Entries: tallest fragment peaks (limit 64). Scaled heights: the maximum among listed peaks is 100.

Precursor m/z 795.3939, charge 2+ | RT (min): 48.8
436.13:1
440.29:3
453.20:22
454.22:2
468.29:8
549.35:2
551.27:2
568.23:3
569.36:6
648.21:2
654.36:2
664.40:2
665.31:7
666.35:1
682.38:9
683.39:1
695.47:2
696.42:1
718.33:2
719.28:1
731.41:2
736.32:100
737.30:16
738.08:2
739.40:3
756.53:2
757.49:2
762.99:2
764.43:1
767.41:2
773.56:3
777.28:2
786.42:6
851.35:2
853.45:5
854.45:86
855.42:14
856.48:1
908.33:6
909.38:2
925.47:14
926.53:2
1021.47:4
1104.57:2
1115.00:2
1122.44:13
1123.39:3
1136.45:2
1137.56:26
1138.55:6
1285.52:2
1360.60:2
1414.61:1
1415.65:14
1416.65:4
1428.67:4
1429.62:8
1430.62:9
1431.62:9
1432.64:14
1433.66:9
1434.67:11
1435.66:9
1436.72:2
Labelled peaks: y6 736.32 | b5 854.45 | b8 1137.56 | y3 453.20 | y6 M+1 737.30 | b5 M+1 855.42 | b10 1415.65 | b6 925.47 | y10 1122.44 | b3 682.38 | b1 468.29 | y5 665.31 | y8 908.33 | b8 M+1 1138.55 | b2 569.36 | parent-H2O++ 786.42 | y9 1021.47 | b10 M+1 1416.65 | a1 440.29 | b4 739.40 | y4 568.23 | y10 M+1 1123.39 | y3 M+1 454.22 | y5-NH3 648.21 | y8 M+1 909.38 | b3-H2O 664.40 | b6 M+1 926.53 | b3 M+1 683.39 | y5 M+1 666.35
Call: [+304.2071]-YTLGDAPDYDR
Match confidence: confident, 99%
Mods: a TMTpro tag on the N-terminus
Chemical formula: C64[13C]7H105N15[15N]2O24
Monoisotopic mass: 1588.7694 Da
Matched intensity: 75%
Bonds covered: 9 of 10
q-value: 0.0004
Protein match: Glutathione S-transferase Mu 5 (GSTM5, P46439)
Protein positions: 33-43
Protein's organism: Homo sapiens
Order taken from the database: Y9-D10

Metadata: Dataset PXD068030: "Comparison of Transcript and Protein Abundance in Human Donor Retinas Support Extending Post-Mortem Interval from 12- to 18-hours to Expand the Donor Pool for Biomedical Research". Species: Homo sapiens. Sample details: material: retina (macular punch inferior to fovea); mixed in multiplex: post-mortem interval 12 h and 18 h, 7 donors; fraction: high pH fraction 20% acetonitrile. Enzymatic digestion was performed using trypsin. The measurements used Orbitrap Eclipse as the mass spectrometer and CID for fragmentation. Fragment m/z values are accurate only to about 0.5.